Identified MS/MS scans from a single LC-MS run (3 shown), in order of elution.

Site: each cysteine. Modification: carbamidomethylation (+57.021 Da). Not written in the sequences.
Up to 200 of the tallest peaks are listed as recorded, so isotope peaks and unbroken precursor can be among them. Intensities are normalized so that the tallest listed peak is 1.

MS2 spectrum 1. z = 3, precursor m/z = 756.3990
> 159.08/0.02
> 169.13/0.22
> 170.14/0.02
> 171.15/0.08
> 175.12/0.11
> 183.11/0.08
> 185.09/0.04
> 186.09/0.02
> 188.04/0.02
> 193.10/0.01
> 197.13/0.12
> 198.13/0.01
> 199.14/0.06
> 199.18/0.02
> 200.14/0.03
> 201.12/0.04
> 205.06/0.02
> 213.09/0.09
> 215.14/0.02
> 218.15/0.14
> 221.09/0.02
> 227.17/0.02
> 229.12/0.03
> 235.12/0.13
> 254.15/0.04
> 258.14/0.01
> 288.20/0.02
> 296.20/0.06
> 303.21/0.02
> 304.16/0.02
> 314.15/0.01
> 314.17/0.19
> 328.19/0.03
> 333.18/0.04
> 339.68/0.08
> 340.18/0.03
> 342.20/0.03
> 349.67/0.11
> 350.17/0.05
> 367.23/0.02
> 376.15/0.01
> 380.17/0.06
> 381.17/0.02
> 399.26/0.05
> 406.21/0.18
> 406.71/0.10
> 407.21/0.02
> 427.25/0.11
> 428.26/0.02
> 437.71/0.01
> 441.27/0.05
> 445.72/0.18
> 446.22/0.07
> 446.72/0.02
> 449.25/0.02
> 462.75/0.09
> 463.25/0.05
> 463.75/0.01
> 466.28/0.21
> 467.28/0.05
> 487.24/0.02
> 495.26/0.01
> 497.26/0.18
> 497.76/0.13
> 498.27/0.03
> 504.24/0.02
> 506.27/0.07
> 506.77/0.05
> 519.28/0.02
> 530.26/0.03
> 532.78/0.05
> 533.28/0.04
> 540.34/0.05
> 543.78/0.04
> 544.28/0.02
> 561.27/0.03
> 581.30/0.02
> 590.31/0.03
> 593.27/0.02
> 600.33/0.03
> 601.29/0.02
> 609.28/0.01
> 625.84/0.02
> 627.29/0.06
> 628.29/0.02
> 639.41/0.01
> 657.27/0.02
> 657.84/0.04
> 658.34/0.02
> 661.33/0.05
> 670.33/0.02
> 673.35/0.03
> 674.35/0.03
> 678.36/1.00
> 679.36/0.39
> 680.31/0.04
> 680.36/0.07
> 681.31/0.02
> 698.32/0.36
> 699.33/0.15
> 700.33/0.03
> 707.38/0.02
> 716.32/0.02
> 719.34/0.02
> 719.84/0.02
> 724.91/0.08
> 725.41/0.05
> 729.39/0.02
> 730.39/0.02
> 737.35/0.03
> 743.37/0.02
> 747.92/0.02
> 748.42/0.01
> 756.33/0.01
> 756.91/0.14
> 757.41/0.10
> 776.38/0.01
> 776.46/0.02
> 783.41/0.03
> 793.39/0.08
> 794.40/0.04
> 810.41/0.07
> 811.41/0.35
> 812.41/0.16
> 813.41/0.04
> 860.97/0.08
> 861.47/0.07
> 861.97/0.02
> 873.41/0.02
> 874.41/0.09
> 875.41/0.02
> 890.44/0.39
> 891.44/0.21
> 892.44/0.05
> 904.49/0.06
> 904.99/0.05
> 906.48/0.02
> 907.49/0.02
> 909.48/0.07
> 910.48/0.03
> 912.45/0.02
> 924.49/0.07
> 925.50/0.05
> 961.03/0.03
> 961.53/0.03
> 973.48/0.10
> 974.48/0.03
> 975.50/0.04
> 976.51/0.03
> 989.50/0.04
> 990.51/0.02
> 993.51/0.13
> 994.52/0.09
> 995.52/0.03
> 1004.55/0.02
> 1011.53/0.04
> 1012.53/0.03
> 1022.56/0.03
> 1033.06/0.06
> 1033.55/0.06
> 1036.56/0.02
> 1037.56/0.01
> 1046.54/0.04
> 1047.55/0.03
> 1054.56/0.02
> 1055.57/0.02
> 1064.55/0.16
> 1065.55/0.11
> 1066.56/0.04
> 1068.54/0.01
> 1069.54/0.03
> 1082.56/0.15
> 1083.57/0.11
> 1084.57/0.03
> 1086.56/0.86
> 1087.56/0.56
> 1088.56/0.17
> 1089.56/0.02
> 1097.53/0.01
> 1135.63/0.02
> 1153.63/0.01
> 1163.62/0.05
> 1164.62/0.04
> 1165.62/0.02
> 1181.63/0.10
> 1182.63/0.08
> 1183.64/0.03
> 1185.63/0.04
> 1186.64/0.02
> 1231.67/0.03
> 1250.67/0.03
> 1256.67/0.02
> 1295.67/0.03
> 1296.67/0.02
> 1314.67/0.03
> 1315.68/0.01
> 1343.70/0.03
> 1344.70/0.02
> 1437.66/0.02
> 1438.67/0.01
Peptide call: HPYTQALLSAVPVPDPDYKR
Probability: 0.99
Matched peaks:
  159.08 int. SA
  169.13 int. VP-CO
  170.14 int. VP-CO+i
  175.12 y1
  183.11 int. LS-H2O
  185.09 int. PD-CO
  197.13 int. VP
  198.13 int. VP+i
  199.18 int. LL-CO
  201.12 int. LS
  213.09 int. PD
  227.17 int. LL
  235.12 b2
  258.14 int. SAV
  296.20 int. VPV
  303.21 y2
  314.15 b5(2+)
  339.68 y5(2+)
  340.18 y5(2+)+i
  349.67 b6(2+)
  350.17 b6(2+)+i
  367.23 int. AVPV
  376.15 int. PDY
  380.17 b3-H2O
  381.17 b3-H2O+i
  406.21 b7(2+)
  406.71 b7(2+)+i
  407.21 b7(2+)+2i
  445.72 y7(2+)
  446.22 y7(2+)+i
  446.72 y7(2+)+2i
  449.25 y3-NH3
  462.75 b8(2+)
  463.25 b8(2+)+i
  463.75 b8(2+)+2i
  466.28 y3
  467.28 y3+i
  495.26 y8(2+)
  497.26 b9-H2O(2+)
  497.76 b9-H2O(2+)+i
  498.27 b9-H2O(2+)+2i
  504.24 int. PDYK
  506.27 b9(2+)
  506.77 b9(2+)+i
  532.78 b10-H2O(2+)
  533.28 b10-H2O(2+)+i
  543.78 y9(2+)
  544.28 y9(2+)+i
  561.27 int. PYTQA
  581.30 y4
  609.28 b5-H2O
  627.29 b5
  628.29 b5+i
  661.33 y5-NH3
  670.33 a6
  674.35 int. PYTQAL
  678.36 y5
  679.36 y5+i
  680.31 b6-H2O
  680.36 y5+2i
  681.31 b6-H2O+i
  698.32 b6
  699.33 b6+i
  700.33 b6+2i
  716.32 int. PDPDYK
  729.39 b14-NH3(2+)
  783.41 a7
  811.41 b7
  812.41 b7+i
  813.41 b7+2i
  873.41 y7-NH3
  890.44 y7
  891.44 y7+i
  892.44 y7+2i
  906.48 b8-H2O
  907.49 b8-H2O+i
  924.49 b8
  925.50 b8+i
  989.50 y8
  990.51 y8+i
  993.51 b9-H2O
  994.52 b9-H2O+i
  995.52 b9-H2O+2i
  1011.53 b9
  1012.53 b9+i
  1054.56 a10
  1055.57 a10+i
  1064.55 b10-H2O
  1065.55 b10-H2O+i
  1066.56 b10-H2O+2i
  1068.54 y9-H2O
  1069.54 y9-NH3
  1082.56 b10
  1083.57 b10+i
  1084.57 b10+2i
  1086.56 y9
  1087.56 y9+i
  1088.56 y9+2i
  1089.56 y9+3i
  1153.63 a11
  1163.62 b11-H2O
  1164.62 b11-H2O+i
  1165.62 b11-H2O+2i
  1181.63 b11
  1182.63 b11+i
  1183.64 b11+2i
  1185.63 y10
  1186.64 y10+i
  1256.67 y11
  1343.70 y12
  1344.70 y12+i

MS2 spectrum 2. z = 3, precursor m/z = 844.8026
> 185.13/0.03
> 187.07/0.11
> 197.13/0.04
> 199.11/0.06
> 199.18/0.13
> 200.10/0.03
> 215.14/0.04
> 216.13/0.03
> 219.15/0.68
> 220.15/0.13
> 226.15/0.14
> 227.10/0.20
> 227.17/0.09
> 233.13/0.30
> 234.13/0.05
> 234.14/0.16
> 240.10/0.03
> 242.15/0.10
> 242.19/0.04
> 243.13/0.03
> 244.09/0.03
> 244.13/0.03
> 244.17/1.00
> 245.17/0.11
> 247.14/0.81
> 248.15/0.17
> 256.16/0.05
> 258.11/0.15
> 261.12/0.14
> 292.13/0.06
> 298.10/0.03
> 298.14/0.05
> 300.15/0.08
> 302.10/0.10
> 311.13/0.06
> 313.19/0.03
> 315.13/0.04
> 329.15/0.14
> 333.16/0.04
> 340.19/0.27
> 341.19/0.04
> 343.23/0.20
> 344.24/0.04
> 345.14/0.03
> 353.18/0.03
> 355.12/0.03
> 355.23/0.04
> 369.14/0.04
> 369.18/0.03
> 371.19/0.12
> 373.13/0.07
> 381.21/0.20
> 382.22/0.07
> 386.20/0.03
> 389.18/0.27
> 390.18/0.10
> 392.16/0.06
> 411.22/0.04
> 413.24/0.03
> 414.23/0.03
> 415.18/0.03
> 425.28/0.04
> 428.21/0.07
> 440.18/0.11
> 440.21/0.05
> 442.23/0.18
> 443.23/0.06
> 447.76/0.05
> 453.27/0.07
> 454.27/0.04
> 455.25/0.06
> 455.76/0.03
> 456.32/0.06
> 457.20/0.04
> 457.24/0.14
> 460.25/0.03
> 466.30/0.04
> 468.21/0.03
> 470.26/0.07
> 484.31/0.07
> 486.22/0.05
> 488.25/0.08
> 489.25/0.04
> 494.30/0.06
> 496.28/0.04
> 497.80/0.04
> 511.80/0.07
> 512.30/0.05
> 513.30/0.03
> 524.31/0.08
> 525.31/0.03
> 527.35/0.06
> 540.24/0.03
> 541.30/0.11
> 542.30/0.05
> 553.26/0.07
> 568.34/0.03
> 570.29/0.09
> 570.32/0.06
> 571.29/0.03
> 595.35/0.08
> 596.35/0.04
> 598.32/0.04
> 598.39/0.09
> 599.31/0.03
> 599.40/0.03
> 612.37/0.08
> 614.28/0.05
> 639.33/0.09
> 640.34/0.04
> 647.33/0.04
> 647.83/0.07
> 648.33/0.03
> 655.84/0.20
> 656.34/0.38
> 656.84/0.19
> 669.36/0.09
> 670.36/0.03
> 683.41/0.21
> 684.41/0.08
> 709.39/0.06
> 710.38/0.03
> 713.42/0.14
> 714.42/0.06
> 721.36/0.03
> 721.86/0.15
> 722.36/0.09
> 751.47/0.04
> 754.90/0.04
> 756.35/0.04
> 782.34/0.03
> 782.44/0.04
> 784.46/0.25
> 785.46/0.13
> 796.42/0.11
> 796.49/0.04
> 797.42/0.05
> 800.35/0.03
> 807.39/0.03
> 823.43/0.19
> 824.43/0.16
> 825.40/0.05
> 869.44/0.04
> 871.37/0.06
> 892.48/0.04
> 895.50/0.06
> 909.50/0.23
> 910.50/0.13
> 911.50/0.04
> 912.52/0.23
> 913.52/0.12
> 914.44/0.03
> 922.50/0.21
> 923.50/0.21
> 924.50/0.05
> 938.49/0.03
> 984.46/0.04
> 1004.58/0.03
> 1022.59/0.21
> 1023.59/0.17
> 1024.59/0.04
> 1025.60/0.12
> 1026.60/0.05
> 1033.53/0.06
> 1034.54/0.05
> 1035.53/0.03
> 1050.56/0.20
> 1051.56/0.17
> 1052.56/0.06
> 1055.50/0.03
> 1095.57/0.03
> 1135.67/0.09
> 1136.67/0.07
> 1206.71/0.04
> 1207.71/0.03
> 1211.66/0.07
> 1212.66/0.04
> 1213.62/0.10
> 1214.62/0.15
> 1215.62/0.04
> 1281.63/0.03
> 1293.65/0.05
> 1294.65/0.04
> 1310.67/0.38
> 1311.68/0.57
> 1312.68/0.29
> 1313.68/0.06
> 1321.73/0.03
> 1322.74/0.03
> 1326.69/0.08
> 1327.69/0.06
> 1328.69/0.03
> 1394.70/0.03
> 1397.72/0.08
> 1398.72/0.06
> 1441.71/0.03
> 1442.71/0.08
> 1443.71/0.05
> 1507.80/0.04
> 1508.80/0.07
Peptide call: ILKQQAPNLLSDGELQADAALVPK
Probability: 0.99
Matched peaks:
  199.18 a2
  226.15 y2-H2O
  227.17 b2
  244.17 y2
  245.17 y2+i
  256.16 int. AAL
  258.11 int. ADA
  300.15 int. GEL
  302.10 int. DGE
  313.19 int. LQA
  315.13 int. QAD
  329.15 int. ADAA
  343.23 y3
  344.24 y3+i
  353.18 int. ELQ-H2O
  355.23 int. AALV
  371.19 int. ELQ
  415.18 int. DGEL
  428.21 int. GELQ
  442.23 int. ELQA
  443.23 int. ELQA+i
  447.76 y9-H2O(2+)
  456.32 y4
  466.30 b4-NH3
  527.35 y5
  595.35 b11-NH3(2+)
  598.39 y6
  599.40 y6+i
  713.42 y7
  714.42 y7+i
  754.90 y15-H2O(2+)
  784.46 y8
  785.46 y8+i
  895.50 y9-NH3
  912.52 y9
  913.52 y9+i
  1025.60 y10
  1026.60 y10+i
  1211.66 y12
  1212.66 y12+i
  1321.73 b12
  1322.74 b12+i
  1326.69 y13
  1327.69 y13+i
  1328.69 y13+2i
  1507.80 b14
  1508.80 y15-H2O

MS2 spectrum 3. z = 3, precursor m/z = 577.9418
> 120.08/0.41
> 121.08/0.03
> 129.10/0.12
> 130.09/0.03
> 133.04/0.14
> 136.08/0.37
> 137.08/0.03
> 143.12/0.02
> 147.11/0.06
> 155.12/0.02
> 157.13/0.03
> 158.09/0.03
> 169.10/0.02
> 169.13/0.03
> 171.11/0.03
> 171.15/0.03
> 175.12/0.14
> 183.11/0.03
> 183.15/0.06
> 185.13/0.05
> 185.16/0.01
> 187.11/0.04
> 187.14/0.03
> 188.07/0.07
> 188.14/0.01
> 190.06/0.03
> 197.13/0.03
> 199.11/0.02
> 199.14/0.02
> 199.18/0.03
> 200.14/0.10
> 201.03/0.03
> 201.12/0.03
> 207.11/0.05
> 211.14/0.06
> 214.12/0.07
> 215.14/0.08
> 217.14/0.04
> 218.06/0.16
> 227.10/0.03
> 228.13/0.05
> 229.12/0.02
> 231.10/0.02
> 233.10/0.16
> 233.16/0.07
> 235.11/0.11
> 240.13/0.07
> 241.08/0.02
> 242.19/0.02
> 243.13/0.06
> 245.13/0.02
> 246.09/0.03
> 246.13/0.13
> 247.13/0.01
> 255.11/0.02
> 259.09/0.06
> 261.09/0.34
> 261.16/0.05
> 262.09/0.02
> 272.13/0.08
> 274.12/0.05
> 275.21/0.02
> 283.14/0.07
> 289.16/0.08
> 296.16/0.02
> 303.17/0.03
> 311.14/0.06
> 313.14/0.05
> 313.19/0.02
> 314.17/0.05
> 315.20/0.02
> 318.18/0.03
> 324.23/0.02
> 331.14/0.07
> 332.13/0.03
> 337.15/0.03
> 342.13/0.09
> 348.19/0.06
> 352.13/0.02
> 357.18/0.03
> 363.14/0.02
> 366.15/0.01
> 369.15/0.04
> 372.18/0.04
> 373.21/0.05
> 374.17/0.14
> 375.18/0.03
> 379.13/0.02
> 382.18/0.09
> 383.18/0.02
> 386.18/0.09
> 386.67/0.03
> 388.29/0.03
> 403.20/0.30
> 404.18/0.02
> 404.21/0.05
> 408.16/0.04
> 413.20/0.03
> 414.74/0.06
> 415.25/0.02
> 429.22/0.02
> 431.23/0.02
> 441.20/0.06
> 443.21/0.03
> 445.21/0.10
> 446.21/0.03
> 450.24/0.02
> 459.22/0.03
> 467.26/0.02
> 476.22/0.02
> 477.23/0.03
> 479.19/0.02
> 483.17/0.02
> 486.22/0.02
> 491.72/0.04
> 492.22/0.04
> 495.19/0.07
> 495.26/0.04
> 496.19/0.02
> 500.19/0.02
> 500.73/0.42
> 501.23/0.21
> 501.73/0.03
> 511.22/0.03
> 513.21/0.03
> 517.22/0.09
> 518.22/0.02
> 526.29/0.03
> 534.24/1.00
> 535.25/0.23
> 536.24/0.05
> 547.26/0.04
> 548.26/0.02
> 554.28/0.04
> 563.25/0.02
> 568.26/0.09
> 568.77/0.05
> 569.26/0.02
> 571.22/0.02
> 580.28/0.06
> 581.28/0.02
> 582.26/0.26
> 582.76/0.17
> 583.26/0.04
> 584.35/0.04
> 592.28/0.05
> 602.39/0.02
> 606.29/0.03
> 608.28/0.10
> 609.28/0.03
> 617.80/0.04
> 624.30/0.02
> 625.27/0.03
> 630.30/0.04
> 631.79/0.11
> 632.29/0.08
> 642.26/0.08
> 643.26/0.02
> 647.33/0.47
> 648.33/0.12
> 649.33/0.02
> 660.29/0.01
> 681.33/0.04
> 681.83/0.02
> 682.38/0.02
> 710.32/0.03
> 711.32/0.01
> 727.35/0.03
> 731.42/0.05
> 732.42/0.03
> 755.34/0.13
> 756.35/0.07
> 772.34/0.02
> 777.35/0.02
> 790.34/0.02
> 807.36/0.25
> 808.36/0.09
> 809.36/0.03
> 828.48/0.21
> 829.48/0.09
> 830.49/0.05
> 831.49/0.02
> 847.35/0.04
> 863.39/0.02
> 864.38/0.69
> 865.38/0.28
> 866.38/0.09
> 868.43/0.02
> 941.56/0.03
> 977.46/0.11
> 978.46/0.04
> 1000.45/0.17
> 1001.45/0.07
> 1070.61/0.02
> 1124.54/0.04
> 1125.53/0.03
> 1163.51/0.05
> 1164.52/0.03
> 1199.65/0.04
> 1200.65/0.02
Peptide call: MEIAYFLGCIMNNR
Probability: 0.99
Matched peaks:
  120.08 imm. F
  121.08 imm. F+i
  133.04 imm. C(cam)
  136.08 imm. Y
  137.08 imm. Y+i
  143.12 int. LG-CO
  157.13 int. IA-CO
  158.09 y1-NH3
  171.11 int. LG
  175.12 y1
  185.13 int. IA
  190.06 int. GC-CO
  207.11 int. AY-CO
  215.14 int. EI-CO
  217.14 int. IM-CO
  218.06 int. GC
  233.10 a2
  233.16 int. FL-CO
  235.11 int. AY
  243.13 int. EI
  245.13 int. IM
  246.09 int. MN
  246.13 int. CI-CO
  247.13 int. CI-CO+i
  261.09 b2
  261.16 int. FL
  262.09 b2+i
  272.13 y2-NH3
  274.12 int. CI
  283.14 int. YF-CO
  289.16 y2
  296.16 int. EIA-H2O
  311.14 int. YF
  314.17 int. EIA
  318.18 int. FLG
  331.14 int. LGC
  348.19 int. IAY
  374.17 b3
  375.18 b3+i
  382.18 int. AYF
  383.18 int. AYF+i
  386.18 y3-NH3
  403.20 y3
  404.18 y6(2+)
  404.21 y3+i
  445.21 b4
  446.21 b4+i
  477.23 int. EIAY
  495.26 int. IAYF
  517.22 y4-NH3
  518.22 y4-NH3+i
  534.24 y4
  535.25 y4+i
  580.28 a5
  581.28 a5+i
  608.28 b5
  609.28 b5+i
  630.30 y5-NH3
  647.33 y5
  648.33 y5+i
  649.33 y5+2i
  727.35 a6
  755.34 b6
  756.35 b6+i
  790.34 y6-NH3
  807.36 y6
  808.36 y6+i
  809.36 y6+2i
  847.35 y7-NH3
  864.38 y7
  865.38 y7+i
  866.38 y7+2i
  868.43 b7
  977.46 y8
  978.46 y8+i
  1124.54 y9
  1125.53 y9+i

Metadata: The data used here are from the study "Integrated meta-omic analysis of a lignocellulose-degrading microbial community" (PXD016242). A cellulose-degrading, methane-producing microbial consortium (SEM1b) enriched from a biogas reactor was grown on spruce cellulose and sampled over its life cycle at eight time points in triplicate flasks. Metaproteomics, with metatranscriptomics and metabolomics, was used to estimate absolute protein and RNA levels and protein-to-RNA ratios per population over time. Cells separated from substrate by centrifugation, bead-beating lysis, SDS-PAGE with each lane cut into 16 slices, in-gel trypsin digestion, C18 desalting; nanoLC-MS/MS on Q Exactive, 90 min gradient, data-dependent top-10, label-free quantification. The sample: organism: SEM1b microbial consortium (Ruminiclostridium thermocellum, Coprothermobacter proteolyticus, Methanothermobacter thermautotrophicus and others); material: cells from culture; medium: spruce cellulose medium; time: 13 h. Digestion enzyme: trypsin. The spectra come from Q Exactive, and fragmentation was by HCD.